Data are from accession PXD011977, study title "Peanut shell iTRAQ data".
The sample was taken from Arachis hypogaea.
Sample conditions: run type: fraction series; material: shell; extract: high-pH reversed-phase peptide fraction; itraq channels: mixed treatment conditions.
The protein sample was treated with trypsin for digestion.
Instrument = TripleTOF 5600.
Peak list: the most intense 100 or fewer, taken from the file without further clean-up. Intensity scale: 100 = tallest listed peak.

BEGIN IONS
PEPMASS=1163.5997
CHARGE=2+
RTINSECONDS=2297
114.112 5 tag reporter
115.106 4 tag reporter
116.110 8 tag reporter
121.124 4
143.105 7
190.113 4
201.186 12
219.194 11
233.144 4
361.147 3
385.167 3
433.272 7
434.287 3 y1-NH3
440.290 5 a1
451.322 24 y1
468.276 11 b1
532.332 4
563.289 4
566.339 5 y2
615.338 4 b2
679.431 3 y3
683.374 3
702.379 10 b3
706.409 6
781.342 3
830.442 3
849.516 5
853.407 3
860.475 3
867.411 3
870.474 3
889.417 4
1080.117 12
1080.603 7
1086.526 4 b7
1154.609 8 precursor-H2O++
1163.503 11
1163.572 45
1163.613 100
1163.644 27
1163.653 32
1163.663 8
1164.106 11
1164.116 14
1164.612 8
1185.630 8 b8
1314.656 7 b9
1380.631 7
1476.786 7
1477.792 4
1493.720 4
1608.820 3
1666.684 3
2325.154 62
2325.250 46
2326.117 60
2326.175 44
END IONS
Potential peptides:
  [iTRAQ8plex]-YFSPSEAVEYGIIDK[iTRAQ8plex]	very strong
Molecular formula: C94[13C]14H164N22[15N]2O32 | Theoretical neutral mass: 2325.2354 Da | Backbone bonds with an ion: 9 of 14 | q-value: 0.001 | Species: Arachis hypogaea | Precursor neutral mass: 2325.185 Da | Residues whose order the peaks leave open: P4-A7, Y10-I12